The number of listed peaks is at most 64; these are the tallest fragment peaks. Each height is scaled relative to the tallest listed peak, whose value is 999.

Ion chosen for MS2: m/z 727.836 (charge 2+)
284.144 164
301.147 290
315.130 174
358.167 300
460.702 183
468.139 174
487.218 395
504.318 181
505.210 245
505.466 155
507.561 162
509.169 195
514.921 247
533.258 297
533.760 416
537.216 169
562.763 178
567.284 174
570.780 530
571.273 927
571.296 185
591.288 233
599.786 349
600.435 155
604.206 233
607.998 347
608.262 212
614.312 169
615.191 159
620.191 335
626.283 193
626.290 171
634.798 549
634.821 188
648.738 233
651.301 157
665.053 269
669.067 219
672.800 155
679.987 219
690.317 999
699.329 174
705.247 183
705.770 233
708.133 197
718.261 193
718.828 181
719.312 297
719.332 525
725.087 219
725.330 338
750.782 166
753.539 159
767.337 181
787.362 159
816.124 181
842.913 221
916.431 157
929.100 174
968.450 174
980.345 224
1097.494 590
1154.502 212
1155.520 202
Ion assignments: y3 301.147, y4 358.167, y5 487.218, y8 787.362, y12++ 570.780, y14++ 634.798, y15++ 699.329, b4 315.130, b11 968.450, b12 1097.494, b13 1154.502, b14++ 626.290, b15++ 690.317, precursor-H2O++ 718.828, precursor-NH3++ 719.312
Proposed peptides: {"GEAGPQGARGSEGPQG": "very strong, 99%"}
Molecular formula: C57H91N21O24
Taxon: Mus musculus
Precursor neutral mass: 1453.657 Da

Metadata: In terms of species, the sample is from Mus musculus. The sample: material: plasma; extract: endogenous peptide extract. Enzyme: none (no digestion step). Mass spectrometer: timsTOF HT.